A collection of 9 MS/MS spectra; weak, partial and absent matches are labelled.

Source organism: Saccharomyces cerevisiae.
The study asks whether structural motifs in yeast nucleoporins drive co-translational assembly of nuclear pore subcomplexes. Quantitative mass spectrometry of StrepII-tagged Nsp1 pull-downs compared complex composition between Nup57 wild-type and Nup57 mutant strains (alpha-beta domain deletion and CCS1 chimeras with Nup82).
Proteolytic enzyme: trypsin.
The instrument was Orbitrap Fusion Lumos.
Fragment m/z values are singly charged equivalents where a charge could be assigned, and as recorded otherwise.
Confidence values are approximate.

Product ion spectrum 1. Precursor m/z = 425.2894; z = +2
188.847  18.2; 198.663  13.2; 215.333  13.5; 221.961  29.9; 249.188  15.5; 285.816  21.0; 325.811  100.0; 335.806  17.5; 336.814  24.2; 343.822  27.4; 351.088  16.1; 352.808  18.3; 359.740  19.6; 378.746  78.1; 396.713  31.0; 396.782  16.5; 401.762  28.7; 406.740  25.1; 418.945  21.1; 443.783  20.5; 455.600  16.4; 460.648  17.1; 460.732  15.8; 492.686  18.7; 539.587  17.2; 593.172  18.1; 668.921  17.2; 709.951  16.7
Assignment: unassigned
Precursor neutral mass: 848.564 Da

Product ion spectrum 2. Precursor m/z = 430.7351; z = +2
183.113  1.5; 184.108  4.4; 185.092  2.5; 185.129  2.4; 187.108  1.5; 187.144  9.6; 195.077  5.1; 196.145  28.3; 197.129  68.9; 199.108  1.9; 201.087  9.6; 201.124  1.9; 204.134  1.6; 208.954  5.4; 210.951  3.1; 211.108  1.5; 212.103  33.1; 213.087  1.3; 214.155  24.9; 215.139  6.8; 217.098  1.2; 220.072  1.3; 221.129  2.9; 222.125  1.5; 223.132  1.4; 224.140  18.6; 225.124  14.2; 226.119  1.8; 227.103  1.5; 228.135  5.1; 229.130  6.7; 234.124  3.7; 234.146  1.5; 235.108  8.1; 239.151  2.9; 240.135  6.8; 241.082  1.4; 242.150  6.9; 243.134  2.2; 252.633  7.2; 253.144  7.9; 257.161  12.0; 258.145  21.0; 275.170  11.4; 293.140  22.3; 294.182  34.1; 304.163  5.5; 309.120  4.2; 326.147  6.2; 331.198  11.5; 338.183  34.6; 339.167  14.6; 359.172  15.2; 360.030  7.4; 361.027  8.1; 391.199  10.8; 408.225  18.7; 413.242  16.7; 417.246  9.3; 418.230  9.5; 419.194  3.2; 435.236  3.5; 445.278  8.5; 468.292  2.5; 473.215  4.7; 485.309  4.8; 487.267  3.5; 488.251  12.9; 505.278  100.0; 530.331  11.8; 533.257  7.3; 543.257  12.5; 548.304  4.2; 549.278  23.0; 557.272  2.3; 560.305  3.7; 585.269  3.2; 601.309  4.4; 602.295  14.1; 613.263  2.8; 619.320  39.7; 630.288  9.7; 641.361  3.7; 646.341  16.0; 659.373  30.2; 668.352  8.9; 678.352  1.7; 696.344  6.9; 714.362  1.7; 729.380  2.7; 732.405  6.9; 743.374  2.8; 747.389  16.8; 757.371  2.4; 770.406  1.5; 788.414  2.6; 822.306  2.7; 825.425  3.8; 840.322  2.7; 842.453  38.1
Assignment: QLNPNFK (prob. 95%)
Cleavages seen: 6 of 6
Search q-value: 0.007
Protein: Asparagine--tRNA ligase, cytoplasmic (DED81, P38707)
Location: 382-388
Precursor neutral mass: 859.456 Da
Assigned peaks:
  214.155 a2
  224.140 b2-H2O
  225.124 b2-NH3
  242.150 b2
  253.144 y4++
  294.182 y2
  326.147 int. NPN
  338.183 b3-H2O
  339.167 b3-NH3
  359.172 int. PNF
  391.199 y3-NH3
  408.225 y3
  435.236 b4-H2O
  473.215 int. NPNF
  487.267 y4-H2O
  488.251 y4-NH3
  505.278 y4
  549.278 b5-H2O
  602.295 y5-NH3
  619.320 y5
  696.344 b6-H2O
  714.362 b6
  732.405 y6

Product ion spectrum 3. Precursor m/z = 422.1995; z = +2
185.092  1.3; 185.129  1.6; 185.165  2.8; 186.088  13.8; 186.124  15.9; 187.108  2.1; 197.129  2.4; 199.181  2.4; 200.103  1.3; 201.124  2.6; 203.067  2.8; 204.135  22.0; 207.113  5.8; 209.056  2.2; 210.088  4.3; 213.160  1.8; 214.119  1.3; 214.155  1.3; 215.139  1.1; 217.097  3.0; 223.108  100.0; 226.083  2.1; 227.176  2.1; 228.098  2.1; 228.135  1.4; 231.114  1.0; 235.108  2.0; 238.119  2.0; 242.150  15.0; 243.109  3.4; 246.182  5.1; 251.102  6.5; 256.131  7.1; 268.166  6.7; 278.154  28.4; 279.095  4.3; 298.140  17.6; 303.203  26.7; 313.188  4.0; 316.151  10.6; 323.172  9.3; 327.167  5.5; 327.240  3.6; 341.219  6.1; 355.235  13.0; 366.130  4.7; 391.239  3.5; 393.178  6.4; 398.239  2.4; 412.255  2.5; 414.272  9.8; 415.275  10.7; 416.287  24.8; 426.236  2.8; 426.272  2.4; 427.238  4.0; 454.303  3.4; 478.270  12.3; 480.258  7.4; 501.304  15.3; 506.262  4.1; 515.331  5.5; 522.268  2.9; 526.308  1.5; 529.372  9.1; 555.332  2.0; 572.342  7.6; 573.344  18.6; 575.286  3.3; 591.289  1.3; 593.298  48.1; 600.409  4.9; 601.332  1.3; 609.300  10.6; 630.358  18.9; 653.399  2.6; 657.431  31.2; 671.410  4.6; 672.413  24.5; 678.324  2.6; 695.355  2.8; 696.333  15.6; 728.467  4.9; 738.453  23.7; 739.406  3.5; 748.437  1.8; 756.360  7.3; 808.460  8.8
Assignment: SYDSIMK (prob. 85%)
Cleavages seen: 5 of 6
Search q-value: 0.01
Protein: Ras-related protein SEC4 (SEC4, P07560)
Location: 16-22
Precursor neutral mass: 842.384 Da
Assigned peaks:
  223.108 a2
  251.102 b2
  278.154 y2
  298.140 int. DSI-H2O
  316.151 int. DSI
  366.130 b3
  391.239 y3
  478.270 y4
  575.286 y5-H2O
  593.298 y5
  756.360 y6

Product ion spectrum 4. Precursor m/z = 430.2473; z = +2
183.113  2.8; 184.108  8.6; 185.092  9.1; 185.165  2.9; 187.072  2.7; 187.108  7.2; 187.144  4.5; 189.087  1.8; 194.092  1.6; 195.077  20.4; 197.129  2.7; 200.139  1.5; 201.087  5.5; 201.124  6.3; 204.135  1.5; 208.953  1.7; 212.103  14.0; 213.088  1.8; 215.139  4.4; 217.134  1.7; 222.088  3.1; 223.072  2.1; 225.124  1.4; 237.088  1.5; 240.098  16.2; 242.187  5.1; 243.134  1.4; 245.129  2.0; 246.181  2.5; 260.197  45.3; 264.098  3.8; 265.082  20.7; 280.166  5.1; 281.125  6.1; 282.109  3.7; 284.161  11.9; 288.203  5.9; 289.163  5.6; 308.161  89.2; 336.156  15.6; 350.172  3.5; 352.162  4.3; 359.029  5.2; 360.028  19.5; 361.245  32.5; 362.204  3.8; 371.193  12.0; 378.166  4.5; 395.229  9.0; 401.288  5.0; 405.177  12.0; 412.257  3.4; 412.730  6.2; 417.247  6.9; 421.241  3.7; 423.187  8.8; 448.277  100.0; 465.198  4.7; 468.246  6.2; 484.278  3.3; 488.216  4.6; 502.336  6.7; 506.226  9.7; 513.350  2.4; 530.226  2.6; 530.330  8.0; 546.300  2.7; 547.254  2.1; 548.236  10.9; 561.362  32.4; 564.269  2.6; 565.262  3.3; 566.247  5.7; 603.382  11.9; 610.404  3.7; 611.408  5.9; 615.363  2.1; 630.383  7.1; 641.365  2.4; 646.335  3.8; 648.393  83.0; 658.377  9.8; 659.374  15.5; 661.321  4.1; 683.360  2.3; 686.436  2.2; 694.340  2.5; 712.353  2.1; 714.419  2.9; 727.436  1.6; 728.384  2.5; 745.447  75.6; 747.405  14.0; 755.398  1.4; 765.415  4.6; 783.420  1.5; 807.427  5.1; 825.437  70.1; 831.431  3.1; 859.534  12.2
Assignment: NPSISTLK (prob. 95%)
Cleavages seen: 6 of 7
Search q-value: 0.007
Protein: Protein PSP2 (PSP2, P50109)
Location: 148-155
Precursor neutral mass: 858.480 Da
Assigned peaks:
  183.113 int. SI-H2O
  184.108 a2
  185.092 int. PS
  187.144 int. TL-CO
  189.087 int. ST
  194.092 b2-H2O
  195.077 b2-NH3
  197.129 int. TL-H2O
  201.124 int. SI
  212.103 b2
  215.139 int. TL
  242.187 y2-H2O
  260.197 y2
  281.125 b3-H2O
  282.109 b3-NH3
  361.245 y3
  421.241 precursor-H2O++
  448.277 y4
  561.362 y5
  630.383 y6-H2O
  648.393 y6
  727.436 y7-H2O
  745.447 y7

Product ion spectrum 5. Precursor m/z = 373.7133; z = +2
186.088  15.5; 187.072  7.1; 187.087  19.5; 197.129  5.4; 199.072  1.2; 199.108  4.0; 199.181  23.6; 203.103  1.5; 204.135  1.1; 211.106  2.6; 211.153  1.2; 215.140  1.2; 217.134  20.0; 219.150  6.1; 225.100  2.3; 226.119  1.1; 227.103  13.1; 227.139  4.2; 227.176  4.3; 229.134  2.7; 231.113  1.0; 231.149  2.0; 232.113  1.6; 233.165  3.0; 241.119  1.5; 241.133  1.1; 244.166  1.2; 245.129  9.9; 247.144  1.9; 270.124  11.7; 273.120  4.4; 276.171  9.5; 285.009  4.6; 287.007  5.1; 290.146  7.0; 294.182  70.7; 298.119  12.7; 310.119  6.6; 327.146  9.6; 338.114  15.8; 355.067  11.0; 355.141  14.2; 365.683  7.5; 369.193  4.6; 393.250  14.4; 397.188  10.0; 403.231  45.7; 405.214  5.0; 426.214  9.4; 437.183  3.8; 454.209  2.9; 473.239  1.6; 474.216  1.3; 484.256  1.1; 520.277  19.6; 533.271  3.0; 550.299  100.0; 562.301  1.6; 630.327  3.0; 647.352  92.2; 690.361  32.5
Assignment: not identified
Precursor neutral mass: 745.412 Da

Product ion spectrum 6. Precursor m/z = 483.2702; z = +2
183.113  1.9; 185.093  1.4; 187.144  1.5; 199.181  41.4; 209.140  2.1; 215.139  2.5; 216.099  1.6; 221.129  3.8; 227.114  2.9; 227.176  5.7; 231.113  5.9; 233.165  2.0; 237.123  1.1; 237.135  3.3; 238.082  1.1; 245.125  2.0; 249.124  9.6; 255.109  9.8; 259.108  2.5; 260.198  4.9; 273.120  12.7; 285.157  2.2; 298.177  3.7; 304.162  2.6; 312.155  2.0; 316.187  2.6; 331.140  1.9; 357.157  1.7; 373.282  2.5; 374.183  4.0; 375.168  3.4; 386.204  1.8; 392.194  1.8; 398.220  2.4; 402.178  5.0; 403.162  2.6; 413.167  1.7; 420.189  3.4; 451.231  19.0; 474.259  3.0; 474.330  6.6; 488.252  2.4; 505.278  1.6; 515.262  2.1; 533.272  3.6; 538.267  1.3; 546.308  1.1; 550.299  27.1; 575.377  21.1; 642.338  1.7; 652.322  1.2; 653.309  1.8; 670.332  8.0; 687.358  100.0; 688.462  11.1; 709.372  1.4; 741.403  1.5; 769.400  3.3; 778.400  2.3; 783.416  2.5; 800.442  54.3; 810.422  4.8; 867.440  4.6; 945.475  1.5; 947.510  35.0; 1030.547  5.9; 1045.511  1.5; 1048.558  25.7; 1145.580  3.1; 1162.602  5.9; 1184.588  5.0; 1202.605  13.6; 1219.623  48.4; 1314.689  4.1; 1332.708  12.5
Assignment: unidentified
Precursor neutral mass: 964.526 Da

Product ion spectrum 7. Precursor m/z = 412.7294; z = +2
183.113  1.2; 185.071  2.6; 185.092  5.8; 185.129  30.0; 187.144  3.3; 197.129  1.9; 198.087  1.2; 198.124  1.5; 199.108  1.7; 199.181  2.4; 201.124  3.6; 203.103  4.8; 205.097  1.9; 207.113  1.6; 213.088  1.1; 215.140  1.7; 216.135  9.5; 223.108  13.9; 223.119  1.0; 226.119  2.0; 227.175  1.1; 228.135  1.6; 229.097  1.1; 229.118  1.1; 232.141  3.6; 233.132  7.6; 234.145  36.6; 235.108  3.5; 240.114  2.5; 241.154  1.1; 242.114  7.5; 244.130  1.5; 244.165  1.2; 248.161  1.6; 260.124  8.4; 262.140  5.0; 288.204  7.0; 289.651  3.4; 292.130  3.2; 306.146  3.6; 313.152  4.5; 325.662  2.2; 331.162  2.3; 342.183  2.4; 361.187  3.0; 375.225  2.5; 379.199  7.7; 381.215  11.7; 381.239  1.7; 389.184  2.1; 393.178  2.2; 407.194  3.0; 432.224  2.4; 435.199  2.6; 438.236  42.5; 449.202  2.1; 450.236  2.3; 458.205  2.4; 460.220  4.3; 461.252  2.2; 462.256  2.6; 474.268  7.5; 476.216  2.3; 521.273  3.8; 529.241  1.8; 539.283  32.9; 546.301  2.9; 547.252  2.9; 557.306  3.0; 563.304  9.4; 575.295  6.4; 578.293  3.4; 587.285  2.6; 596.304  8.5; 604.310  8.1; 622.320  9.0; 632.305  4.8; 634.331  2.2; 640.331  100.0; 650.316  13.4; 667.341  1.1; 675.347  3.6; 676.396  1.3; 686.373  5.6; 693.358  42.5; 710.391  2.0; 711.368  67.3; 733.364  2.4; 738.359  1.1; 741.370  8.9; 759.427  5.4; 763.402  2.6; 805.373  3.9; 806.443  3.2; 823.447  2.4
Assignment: LATTGFSK (prob. 95%)
Cleavages seen: 6 of 7
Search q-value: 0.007
Protein: Coronin-like protein (CRN1, Q06440)
Location: 240-247
Precursor neutral mass: 823.444 Da
Assigned peaks:
  185.092 int. TT-H2O
  185.129 b2
  203.103 int. TT
  205.097 int. GF
  207.113 int. FS-CO
  216.135 y2-H2O
  234.145 y2
  235.108 int. FS
  242.114 int. TTG-H2O
  260.124 int. TTG
  292.130 int. GFS
  306.146 int. TGF
  331.162 int. ATTG
  381.215 y3
  393.178 int. TGFS
  407.194 int. TTGF
  438.236 y4
  521.273 y5-H2O
  539.283 y5
  622.320 y6-H2O
  640.331 y6
  693.358 y7-H2O
  711.368 y7

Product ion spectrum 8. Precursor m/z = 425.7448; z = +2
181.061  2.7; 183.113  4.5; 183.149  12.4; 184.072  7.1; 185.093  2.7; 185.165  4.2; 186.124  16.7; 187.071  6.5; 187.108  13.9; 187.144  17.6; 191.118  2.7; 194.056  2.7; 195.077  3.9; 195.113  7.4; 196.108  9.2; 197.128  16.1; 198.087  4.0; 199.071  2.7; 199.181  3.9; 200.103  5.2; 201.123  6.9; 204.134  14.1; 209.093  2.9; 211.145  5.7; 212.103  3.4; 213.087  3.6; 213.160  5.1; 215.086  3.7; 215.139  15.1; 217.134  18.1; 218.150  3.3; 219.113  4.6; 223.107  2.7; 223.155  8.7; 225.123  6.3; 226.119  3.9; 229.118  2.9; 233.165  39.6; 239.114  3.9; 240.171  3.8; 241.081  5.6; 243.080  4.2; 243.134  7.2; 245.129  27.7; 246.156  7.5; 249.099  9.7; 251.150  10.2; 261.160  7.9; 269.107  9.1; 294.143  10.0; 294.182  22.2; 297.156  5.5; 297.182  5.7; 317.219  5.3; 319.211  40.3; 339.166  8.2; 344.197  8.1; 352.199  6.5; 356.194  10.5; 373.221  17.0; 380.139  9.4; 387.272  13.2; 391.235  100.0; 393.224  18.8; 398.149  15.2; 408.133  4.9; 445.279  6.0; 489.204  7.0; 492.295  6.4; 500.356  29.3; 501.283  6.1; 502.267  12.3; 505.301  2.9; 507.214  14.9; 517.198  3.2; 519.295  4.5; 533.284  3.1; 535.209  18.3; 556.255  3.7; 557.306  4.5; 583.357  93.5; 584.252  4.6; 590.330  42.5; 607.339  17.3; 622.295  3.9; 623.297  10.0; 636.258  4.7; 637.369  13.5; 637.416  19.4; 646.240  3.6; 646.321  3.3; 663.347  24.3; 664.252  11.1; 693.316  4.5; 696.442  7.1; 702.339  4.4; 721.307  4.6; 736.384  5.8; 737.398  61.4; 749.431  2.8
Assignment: IFAQPFK (prob. 85%)
Cleavages seen: 5 of 6
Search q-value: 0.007
Protein: Nucleolar complex protein 4 (NOC4, Q06512)
Location: 483-489
Precursor neutral mass: 849.475 Da
Assigned peaks:
  233.165 a2
  261.160 b2
  294.182 y2
  297.156 int. AQP
  373.221 y3-H2O
  391.235 y3
  501.283 y4-H2O
  502.267 y4-NH3
  519.295 y4
  557.306 b5
  590.330 y5
  737.398 y6

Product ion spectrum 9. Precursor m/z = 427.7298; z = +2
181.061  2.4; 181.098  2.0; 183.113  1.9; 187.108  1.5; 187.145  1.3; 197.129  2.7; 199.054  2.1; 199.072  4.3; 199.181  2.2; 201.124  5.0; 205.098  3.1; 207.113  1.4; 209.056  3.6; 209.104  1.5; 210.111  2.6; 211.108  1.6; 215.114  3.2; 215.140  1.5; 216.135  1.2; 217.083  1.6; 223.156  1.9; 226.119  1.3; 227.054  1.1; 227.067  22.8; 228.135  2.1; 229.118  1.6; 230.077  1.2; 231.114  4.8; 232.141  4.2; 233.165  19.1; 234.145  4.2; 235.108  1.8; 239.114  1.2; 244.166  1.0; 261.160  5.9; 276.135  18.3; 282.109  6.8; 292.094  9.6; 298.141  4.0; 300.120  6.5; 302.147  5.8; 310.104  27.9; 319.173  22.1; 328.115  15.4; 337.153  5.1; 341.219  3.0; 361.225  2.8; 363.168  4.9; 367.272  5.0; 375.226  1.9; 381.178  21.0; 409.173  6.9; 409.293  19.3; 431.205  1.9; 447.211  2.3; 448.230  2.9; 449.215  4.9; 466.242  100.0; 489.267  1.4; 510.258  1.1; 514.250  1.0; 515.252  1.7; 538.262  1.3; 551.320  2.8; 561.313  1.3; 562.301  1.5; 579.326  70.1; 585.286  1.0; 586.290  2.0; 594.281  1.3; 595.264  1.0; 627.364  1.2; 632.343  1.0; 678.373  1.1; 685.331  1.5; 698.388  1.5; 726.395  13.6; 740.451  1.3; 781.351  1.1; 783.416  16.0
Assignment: AGFLFSGR (prob. 95%)
Cleavages seen: 6 of 7
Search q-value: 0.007
Precursor neutral mass: 853.445 Da
Assigned peaks:
  205.098 int. GF
  207.113 int. FS-CO
  215.114 y2-NH3
  232.141 y2
  233.165 int. FL-CO
  235.108 int. FS
  261.160 int. FL
  276.135 b3
  302.147 y3-NH3
  319.173 y3
  448.230 y4-H2O
  449.215 y4-NH3
  466.242 y4
  561.313 y5-H2O
  562.301 y5-NH3
  579.326 y5
  726.395 y6
  783.416 y7